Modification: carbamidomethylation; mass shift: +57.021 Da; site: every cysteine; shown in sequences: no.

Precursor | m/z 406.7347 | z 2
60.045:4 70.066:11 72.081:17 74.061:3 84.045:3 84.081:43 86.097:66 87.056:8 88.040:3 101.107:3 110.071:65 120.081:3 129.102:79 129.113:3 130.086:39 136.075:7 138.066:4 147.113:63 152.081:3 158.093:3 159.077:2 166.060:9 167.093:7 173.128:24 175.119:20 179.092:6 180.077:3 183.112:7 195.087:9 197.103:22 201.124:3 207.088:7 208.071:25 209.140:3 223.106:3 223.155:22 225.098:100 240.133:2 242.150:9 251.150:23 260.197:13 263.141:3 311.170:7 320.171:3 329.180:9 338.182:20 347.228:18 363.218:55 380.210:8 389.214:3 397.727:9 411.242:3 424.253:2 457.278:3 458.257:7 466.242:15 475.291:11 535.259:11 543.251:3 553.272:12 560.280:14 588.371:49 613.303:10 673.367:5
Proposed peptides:
1) SHLQSLK [confident, 99%]
Modified residues: none
Molecular formula: C35H61N11O11
Precursor mass error: -0.4 ppm
Observed mass: 811.455 Da
Annotation:
a1 60.045
imm(Q-NH3) 84.045
imm(K-NH3) 84.081
imm(L/I) 86.097
imm(K) 101.107
imm(H) 110.071
y1-H2O 129.102
y1-NH3 130.086
y1 147.113
internal SL-CO 173.128
internal SL-H2O 183.112
a2 197.103
internal SL 201.124
b2-H2O 207.088
internal HL-CO 223.155
b2 225.098
internal LQ 242.150
internal HL 251.150
y2 260.197
internal LQS-H2O 311.170
b3-H2O 320.171
internal LQS 329.180
b3 338.182
y3 347.228
y6^2 363.218
prec-H2O^2 397.727
y4-H2O 457.278
y4-NH3 458.257
b4 466.242
y4 475.291
b5-H2O 535.259
b5 553.272
y5 588.371

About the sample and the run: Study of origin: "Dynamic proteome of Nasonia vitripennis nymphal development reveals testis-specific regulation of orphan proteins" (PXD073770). Sample from Nasonia vitripennis. Peptides were produced with trypsin as the protease. Source instrument: Q Exactive HF.